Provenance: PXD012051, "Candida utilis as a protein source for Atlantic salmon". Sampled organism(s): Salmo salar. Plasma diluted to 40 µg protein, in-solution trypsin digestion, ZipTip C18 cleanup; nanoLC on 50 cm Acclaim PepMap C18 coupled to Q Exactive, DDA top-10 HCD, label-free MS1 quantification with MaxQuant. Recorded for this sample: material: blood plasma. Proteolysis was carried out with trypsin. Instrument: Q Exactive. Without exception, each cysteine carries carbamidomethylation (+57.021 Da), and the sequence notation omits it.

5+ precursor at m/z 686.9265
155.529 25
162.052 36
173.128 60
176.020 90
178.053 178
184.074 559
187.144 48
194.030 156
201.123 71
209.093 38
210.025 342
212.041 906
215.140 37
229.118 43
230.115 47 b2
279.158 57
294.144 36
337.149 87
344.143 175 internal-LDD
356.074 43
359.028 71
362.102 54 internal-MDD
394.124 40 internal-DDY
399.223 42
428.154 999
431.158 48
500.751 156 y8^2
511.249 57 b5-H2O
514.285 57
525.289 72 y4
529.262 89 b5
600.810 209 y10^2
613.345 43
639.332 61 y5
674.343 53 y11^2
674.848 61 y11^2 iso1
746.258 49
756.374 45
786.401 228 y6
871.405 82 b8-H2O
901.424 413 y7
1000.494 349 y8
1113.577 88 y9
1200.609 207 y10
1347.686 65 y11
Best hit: QTVEAMQTILDDLTMDDYFSIVDFNHNVR
Conf.: 90%
Calculated monoisotopic mass: 3429.5857 Da; Matched intensity: 38%; Cleavages seen: 10 of 28